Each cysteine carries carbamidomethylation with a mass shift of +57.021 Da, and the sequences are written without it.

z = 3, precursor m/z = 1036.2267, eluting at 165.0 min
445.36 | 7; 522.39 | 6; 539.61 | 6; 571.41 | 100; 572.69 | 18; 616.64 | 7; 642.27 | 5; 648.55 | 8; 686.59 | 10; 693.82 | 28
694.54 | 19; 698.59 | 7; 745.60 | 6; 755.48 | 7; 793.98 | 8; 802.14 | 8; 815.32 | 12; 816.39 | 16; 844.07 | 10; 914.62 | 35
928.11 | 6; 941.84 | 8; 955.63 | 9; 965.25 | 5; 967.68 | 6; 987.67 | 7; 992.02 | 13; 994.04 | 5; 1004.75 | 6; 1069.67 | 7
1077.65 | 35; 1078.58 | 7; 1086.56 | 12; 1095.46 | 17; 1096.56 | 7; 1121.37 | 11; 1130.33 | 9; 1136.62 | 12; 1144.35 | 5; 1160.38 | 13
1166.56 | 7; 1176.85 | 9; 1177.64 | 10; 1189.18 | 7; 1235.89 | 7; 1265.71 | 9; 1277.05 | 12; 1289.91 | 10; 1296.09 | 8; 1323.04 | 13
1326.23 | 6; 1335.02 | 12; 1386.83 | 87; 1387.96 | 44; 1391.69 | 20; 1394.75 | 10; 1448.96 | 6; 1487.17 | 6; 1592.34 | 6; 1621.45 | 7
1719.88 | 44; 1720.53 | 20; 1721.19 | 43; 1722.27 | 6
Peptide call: IVLLDESFHPLN[+0.9840]ELVPLVYVEDPKGNR
Est. probability: 50%
Runners-up: IVLLDESFHPLNELVPLVYVEDPKGNR via the M+1 peak (20%)
Assigned peaks (first sequence): 539.61 y9++ | 571.41 y5 | 686.59 y6 | 693.82 y12++ | 815.32 y7 | 914.62 y8 | 928.11 y24+++ | 1077.65 y9 | 1078.58 y9 isotope | 1095.46 y19++ | 1160.38 y20-H2O++ | 1176.85 y10 | 1277.05 y22++ | 1289.91 y11 | 1335.02 y23++ | 1386.83 y12 | 1387.96 y12 isotope | 1391.69 y24++ | 1721.19 b15 | 1722.27 b15 isotope

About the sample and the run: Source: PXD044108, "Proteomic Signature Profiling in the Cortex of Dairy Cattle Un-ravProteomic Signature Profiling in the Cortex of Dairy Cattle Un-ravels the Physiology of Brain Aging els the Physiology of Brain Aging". Taxon: Bos taurus. Sample conditions: material: brain cortex; health: healthy; treatment: aged (16-24 years). Cleaved with trypsin. MS instrument: LTQ Orbitrap | fragmentation: CID. Fragment masses are of low resolution, good to about 0.5 m/z.